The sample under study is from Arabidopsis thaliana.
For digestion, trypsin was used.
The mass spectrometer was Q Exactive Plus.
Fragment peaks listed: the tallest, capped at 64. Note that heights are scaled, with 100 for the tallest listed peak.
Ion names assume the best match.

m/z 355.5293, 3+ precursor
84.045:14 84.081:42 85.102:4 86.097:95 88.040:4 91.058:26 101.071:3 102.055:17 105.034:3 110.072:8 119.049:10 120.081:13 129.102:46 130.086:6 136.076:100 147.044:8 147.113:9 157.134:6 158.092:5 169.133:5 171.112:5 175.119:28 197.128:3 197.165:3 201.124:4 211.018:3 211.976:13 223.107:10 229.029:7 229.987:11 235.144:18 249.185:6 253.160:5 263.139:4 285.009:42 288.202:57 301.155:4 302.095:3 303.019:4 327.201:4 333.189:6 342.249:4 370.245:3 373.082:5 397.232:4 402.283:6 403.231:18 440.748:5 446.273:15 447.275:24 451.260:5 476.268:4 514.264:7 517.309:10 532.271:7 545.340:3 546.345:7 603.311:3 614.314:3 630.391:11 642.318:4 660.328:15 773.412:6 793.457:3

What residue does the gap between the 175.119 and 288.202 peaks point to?
The peaks are 113.083 apart, matching leucine or isoleucine (L/I) with residue mass 113.084.

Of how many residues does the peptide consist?
It contains 9 residues.

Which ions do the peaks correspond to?
imm(E-H2O) (84.045); imm(K-NH3) (84.081); imm(L/I) (86.097); imm(D) (88.040); imm(E) (102.055); imm(Y) (136.076); y1-NH3 (158.092); int. LG (171.112); y1 (175.119); y2 (288.202); int. KLGA (370.245); y3 (403.231); y8^2 (451.260); y4-H2O (514.264); y4 (532.271); y5 (603.311); y6-H2O (642.318); y6 (660.328); y7 (773.412)

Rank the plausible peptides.
YKLGAEDLR - 0.99
Further peaks fit a co-eluting peptide: LASYLDKVR/3 at m/z 355.54, with y3 (402.283); y4 (517.309); y5 (630.391); y6 (793.457)